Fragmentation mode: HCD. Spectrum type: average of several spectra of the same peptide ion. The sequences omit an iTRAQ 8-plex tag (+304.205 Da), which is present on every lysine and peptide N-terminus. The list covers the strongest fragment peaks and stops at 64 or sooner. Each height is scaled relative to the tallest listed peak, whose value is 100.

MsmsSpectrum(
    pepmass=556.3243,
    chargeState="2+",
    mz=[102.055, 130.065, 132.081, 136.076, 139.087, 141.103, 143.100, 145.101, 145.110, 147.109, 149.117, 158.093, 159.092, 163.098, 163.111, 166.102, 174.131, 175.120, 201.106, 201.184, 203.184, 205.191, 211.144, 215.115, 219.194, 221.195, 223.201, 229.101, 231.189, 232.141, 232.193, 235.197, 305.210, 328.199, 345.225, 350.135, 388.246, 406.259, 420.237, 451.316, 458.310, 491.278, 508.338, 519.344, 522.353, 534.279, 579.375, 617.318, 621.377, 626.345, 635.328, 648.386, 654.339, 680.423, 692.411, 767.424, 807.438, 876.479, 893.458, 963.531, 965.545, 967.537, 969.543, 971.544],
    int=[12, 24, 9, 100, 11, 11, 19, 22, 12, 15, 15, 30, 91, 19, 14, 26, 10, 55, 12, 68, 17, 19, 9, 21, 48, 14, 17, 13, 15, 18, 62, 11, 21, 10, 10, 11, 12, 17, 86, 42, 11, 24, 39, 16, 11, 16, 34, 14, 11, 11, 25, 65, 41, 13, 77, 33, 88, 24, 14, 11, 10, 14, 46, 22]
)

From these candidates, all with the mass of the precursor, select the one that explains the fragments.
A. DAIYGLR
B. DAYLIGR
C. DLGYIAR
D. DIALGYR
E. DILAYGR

B

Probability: 0.99
Ions assigned:
- y1, 175.12
- y2, 232.14
- y3, 345.23
- y4, 458.31
- y5, 621.38
- y6, 692.41
- b1, 420.24
- b2, 491.28
- b3, 654.34
- b4, 767.42
- y1-NH3, 158.09
- y2-NH3, 215.12
- y3-NH3, 328.20
- a3, 626.35
- immonium Y, 136.08
- intact tag, 305.21